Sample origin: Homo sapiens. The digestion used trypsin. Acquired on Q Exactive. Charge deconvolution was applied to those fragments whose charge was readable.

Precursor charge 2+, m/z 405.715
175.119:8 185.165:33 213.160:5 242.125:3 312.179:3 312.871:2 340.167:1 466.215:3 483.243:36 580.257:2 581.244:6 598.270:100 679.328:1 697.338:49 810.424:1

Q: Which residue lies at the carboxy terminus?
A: Arginine, i.e. R.

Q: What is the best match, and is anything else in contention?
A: IVDGNHR - very strong, 99%

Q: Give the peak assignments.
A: 175.119 = y1+, 185.165 = a2+, 213.160 = b2+, 242.125 = y4++, 312.179 = y2+, 340.167 = y6-H2O++, 466.215 = y4-NH3+, 483.243 = y4+, 580.257 = y5-H2O+, 581.244 = y5-NH3+, 598.270 = y5+, 679.328 = y6-H2O+, 697.338 = y6+, 810.424 = precursor+

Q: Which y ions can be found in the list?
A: y1, y2, y4, y5 and y6.

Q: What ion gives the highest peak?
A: m/z 598.270 is due to y5+, that is, the last 5 residues (DGNHR), charge 1+.

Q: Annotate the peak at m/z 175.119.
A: m/z 175.119 is labelled y1+, which refers to the last residue (R), charge 1+.